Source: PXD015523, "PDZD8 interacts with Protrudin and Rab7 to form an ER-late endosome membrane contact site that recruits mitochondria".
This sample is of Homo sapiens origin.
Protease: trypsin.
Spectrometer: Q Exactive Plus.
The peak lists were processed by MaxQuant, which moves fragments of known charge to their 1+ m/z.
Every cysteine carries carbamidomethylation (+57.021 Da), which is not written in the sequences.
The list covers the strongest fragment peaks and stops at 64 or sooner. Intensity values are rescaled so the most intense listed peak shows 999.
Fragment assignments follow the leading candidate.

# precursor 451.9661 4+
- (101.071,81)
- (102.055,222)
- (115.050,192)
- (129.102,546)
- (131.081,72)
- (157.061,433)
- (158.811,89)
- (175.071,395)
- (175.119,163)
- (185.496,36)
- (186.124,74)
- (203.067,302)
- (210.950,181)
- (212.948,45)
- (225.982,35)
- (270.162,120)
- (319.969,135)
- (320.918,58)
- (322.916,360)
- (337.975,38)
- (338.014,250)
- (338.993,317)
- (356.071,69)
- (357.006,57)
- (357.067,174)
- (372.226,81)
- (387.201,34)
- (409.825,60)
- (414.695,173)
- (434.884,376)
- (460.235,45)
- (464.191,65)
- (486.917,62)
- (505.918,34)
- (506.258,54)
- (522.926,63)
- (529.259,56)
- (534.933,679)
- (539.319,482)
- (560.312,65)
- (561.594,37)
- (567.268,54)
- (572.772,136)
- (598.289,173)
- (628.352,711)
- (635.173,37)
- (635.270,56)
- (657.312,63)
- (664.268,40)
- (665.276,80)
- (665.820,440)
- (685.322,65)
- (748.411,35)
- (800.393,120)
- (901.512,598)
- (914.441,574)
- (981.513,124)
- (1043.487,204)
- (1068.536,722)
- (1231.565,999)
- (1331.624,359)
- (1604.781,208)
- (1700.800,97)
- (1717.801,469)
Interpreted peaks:
m/z 175.12: y1 +R
m/z 628.35: y5
m/z 800.39: y7 +GD
m/z 914.44: y8 +N
m/z 1043.49: y9 +E
m/z 572.77: y10++ +T
m/z 1231.57: y11 +S
m/z 665.82: y12++ +V
m/z 486.92: y13+++ +K
m/z 505.92: y14+++ +G
m/z 534.93: y15+++ +S
m/z 1717.80: y16 +D
m/z 203.07: b2 +SD
m/z 657.31: y12-NH3++
m/z 1700.80: y16-NH3
m/z 175.07: a2
m/z 186.12: int. GK
m/z 372.23: int. SGKV
m/z 102.06: imm E
Candidate peptides:
#1 SDSGKVSTENGDAPRER 99%
Modifications: none; Molecular formula: C70H117N25O31; Mass error: +0.3 ppm; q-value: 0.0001; Observed mass: 1803.835 Da